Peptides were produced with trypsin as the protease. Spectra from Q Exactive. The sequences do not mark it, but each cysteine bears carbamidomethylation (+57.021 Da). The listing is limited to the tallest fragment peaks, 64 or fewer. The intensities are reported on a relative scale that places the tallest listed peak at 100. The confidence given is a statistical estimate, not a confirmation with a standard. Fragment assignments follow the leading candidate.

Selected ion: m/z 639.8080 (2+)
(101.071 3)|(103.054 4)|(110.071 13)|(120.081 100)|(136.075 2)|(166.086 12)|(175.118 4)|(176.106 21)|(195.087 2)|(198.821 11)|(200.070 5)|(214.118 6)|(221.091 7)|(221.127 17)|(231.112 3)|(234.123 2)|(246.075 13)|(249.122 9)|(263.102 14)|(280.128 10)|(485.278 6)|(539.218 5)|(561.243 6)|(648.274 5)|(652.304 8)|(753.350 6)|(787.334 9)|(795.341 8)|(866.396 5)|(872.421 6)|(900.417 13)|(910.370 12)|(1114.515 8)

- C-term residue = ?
  Phenylalanine (F)

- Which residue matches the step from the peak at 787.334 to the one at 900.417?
  That is a gap of 113.083, so it matches leucine or isoleucine (L/I) (residue mass 113.084).

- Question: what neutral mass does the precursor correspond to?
  That works out to 1277.601 Da: (m/z − 1.00728) × 2.

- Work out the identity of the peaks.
  imm(H) 110.071, imm(F) 120.081, y1 166.086, internal HG 195.087, internal VN 214.118, a2 221.127, b2-H2O 231.112, b2 249.122, y2-NH3 263.102, y2 280.128, b7 787.334, a8 872.421, b8 900.417, y10-NH3 1114.515

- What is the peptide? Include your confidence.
  FTTNEHGLVNF, probability 0.99

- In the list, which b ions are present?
  b2, b7 and b8.

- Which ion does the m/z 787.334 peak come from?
  The peak at m/z 787.334 is the ion b7, which here means the first 7 residues (FTTNEHG), charge 1+.